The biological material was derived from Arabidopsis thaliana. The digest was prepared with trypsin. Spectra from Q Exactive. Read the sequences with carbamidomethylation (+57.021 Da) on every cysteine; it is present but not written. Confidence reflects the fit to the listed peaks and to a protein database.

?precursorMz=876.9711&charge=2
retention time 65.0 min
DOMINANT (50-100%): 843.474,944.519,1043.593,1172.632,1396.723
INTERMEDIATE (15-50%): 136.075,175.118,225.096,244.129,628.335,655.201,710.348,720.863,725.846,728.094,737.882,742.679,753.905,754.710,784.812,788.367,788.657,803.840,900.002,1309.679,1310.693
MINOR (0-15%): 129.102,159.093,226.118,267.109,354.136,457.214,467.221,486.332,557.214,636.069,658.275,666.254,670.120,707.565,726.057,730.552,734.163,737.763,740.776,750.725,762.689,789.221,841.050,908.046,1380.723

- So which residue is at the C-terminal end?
  Arginine (R).

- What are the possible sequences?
  GSVLSHEVTPMEVLVR (99%)

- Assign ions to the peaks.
  175.118  y1
225.096  int(SH)
226.118  b3-H2O
244.129  b3
267.109  int(HE)
467.221  int(LSHE)
486.332  y4
710.348  b7
843.474  y7
944.519  y8
1043.593  y9
1172.632  y10
1309.679  y11
1310.693  y11 isotope
1396.723  y12